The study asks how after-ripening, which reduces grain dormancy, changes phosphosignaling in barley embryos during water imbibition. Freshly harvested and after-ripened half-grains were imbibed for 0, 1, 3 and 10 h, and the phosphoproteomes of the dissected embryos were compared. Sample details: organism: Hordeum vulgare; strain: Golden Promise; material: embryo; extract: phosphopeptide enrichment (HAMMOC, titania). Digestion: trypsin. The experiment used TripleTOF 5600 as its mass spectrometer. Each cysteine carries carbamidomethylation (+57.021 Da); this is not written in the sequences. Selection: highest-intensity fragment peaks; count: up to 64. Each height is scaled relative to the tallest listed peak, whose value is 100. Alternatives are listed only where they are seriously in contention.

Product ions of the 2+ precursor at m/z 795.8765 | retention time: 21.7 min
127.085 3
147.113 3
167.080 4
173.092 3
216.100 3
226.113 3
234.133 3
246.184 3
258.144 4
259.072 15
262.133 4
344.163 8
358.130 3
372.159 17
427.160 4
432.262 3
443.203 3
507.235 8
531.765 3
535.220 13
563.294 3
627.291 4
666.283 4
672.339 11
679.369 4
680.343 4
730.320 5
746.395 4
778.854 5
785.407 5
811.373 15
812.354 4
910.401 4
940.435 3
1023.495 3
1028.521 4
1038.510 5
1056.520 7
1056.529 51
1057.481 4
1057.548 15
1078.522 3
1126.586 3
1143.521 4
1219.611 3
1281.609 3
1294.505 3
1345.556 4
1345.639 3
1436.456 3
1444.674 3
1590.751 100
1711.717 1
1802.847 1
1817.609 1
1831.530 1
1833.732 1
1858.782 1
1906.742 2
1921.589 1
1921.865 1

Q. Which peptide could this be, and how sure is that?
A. [Gln->pyro-Glu]-QM[Oxidation]LYPSSLHSSDVK (99%)

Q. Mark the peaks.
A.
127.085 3 unknown
147.113 3 y1
167.080 4 unknown
173.092 3 unknown
216.100 3 unknown
226.113 3 unknown
234.133 3 unknown
246.184 3 y2
258.144 4 unknown
259.072 15 b2
262.133 4 unknown
344.163 8 a3
358.130 3 unknown
372.159 17 b3
427.160 4 int. HSSD
432.262 3 unknown
443.203 3 unknown
507.235 8 unknown
531.765 3 unknown
535.220 13 b4
563.294 3 unknown
627.291 4 unknown
666.283 4 unknown
672.339 11 y6
679.369 4 unknown
680.343 4 unknown
730.320 5 unknown
746.395 4 unknown
778.854 5 unknown
785.407 5 y7
811.373 15 unknown
812.354 4 unknown
910.401 4 unknown
940.435 3 unknown
1023.495 3 unknown
1028.521 4 unknown
1038.510 5 y10-18
1056.520 7 unknown
1056.529 51 y10
1057.481 4 unknown
1057.548 15 unknown
1078.522 3 unknown
1126.586 3 unknown
1143.521 4 b10
1219.611 3 y11
1281.609 3 unknown
1294.505 3 unknown
1345.556 4 b12
1345.639 3 unknown
1436.456 3 unknown
1444.674 3 unknown
1590.751 100 parent
1711.717 1 unknown
1802.847 1 unknown
1817.609 1 unknown
1831.530 1 unknown
1833.732 1 unknown
1858.782 1 unknown
1906.742 2 unknown
1921.589 1 unknown
1921.865 1 unknown

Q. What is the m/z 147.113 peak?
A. Identity of m/z 147.113: y1 - the last residue (K), charge 1+.

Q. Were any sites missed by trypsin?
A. The peptide contains none.

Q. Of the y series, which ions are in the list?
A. y1, y2, y6, y7, y10 and y11.